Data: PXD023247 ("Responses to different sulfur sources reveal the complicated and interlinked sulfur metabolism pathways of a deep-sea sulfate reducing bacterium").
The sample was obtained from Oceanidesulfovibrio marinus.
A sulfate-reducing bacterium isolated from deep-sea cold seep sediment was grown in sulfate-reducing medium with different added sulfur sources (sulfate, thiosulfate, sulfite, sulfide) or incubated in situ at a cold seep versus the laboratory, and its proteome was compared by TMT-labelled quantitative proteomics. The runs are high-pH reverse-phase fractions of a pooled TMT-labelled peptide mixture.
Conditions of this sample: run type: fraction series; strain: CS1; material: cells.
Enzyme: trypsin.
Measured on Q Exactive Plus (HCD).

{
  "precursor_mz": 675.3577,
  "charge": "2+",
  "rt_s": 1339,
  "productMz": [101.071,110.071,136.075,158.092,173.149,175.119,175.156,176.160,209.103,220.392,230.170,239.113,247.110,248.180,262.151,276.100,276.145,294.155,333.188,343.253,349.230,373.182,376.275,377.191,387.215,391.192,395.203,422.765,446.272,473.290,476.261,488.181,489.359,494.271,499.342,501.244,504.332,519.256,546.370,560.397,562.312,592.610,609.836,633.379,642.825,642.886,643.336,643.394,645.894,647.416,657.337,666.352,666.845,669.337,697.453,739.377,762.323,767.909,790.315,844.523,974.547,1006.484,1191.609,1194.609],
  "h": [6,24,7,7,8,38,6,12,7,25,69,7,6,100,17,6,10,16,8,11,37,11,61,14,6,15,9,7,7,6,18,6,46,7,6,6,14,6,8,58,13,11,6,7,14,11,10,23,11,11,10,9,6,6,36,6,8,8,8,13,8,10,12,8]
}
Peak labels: 110.07 Imm-H, 230.17 whole tag, 276.10 b3, 376.28 y1, 422.77 y5++, 473.29 y6++, 488.18 b5-H2O, 489.36 y2, 560.40 y3, 609.84 y9++, 666.35 parent-H2O++, 666.85 parent-NH3++, 697.45 y4, 762.32 a7, 790.32 b7, 844.52 y5
Potential peptides:
- MGSETFHALK[TMT6plex], 99%
Modified residues: a TMT 6/10/11-plex tag on K10; Chemical formula: C57[13C]4H97N14[15N]O17S; Bonds covered: 8 of 9; Species: Oceanidesulfovibrio marinus; Measured neutral mass: 1348.701 Da